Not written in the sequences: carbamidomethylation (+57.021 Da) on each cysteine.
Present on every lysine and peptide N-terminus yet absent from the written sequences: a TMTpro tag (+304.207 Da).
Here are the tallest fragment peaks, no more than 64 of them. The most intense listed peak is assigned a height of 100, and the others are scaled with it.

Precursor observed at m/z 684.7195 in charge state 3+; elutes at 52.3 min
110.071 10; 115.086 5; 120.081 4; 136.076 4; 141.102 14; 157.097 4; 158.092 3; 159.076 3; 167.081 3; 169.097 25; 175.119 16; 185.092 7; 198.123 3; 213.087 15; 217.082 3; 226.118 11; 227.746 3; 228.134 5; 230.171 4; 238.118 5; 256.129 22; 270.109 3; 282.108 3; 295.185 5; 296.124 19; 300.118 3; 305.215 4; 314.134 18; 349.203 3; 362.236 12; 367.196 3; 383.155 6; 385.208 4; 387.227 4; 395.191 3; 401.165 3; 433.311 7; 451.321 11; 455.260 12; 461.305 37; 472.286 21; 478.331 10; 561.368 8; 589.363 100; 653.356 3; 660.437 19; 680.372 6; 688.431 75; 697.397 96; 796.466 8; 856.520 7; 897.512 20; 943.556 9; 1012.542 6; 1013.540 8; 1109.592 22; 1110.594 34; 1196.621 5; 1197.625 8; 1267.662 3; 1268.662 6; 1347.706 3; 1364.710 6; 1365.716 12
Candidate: GVQVPASPDTVPQPSLR, probability 0.99
Molecular formula: C84[13C]7H151N23[15N]2O28 | Precursor mass error: +1.5 ppm | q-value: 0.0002 | Measured neutral mass: 2051.137 Da | Stretches of unproven order: P12-Q13, P14-L16
Peak assignments: y(1) at 175.12, y(4) at 472.29, y(6) at 697.40, y(6) 2+ at 349.20, y(7) at 796.47, y(8) at 897.51, y(9) at 1012.54, y(10) at 1109.59, y(11) at 1196.62, y(12) at 1267.66, y(13) at 1364.71, b(1) at 362.24, b(2) at 461.31, b(3) at 589.36, b(4) at 688.43, b(6) at 856.52, b(7) at 943.56, y(1)-NH3 at 158.09, y(4)-NH3 at 455.26, y(4)-NH3 2+ at 228.13, y(6)-NH3 at 680.37, a(2) at 433.31, a(3) at 561.37, a(4) at 660.44, int. PA-CO at 141.10, int. SP-CO at 157.10, int. AS at 159.08, int. SP-H2O at 167.08, int. PA at 169.10, int. SP at 185.09, int. PQ-CO at 198.12, int. PD at 213.09, int. DT at 217.08, int. PQ at 226.12, int. PAS-H2O at 238.12, int. PAS at 256.13, int. SPD-H2O at 282.11, int. PDT-H2O at 296.12, int. SPD at 300.12, int. PDT at 314.13, int. SPDT at 401.17, intact tag at 305.22

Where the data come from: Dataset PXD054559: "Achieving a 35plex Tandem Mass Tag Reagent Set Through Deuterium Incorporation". Taxon: Homo sapiens. Conditions of this sample: material: cells. Protein digestion was performed with trypsin. Which fragmentation method? HCD.